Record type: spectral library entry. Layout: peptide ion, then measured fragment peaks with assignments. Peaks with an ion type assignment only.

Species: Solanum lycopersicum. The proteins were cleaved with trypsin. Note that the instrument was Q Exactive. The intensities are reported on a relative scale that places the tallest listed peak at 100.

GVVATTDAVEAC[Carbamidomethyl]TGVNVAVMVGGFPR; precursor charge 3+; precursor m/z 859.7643
- 120.081; 19 (F immonium)
- 129.103; 25 (a2)
- 157.097; 15 (b2)
- 175.119; 24 (y1)
- 214.119; 28 (int. VGG)
- 255.145; 17 (y2-NH3)
- 256.166; 43 (b3)
- 272.171; 16 (y2)
- 285.157; 13 (int. NVA)
- 327.203; 15 (b4)
- 428.252; 14 (b5)
- 476.263; 20 (y4)
- 533.284; 66 (y5)
- 632.354; 48 (y6)
- 697.349; 7 (b8-H2O)
- 763.392; 69 (y7)
- 862.459; 64 (y8)
- 933.496; 100 (y9)
- 1032.568; 21 (y10)
- 1146.610; 51 (y11)
- 1302.712; 13 (y13)
- 1403.753; 7 (y14)
Confidence: confident, 99%

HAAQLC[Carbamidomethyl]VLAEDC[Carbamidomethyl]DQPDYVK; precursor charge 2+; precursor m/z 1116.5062
- 110.071; 54 (H immonium)
- 181.109; 34 (a2)
- 209.103; 100 (b2)
- 213.087; 15 (int. PD)
- 262.129; 37 (b3-H2O)
- 280.142; 20 (b3)
- 376.149; 10 (int. PDY)
- 408.198; 57 (b4)
- 475.221; 11 (int. PDYV)
- 521.285; 34 (b5)
- 621.323; 73 (y5)
- 681.307; 18 (b6)
- 732.358; 37 (y6-NH3)
- 749.381; 14 (y6)
- 780.385; 40 (b7)
- 893.465; 37 (b8)
- 964.499; 18 (b9)
- 1024.444; 16 (y8)
- 1108.004; 13 (p-NH3++)
- 1139.471; 12 (y9)
- 1208.570; 11 (b11)
- 1268.526; 19 (y10)
- 1339.549; 34 (y11)
- 1452.625; 28 (y12)
- 1611.692; 19 (b14)
- 1711.718; 13 (y14)
- 1712.733; 15 (y14 M+1)
- 2023.887; 19 (y17)
Confidence: confident, 99%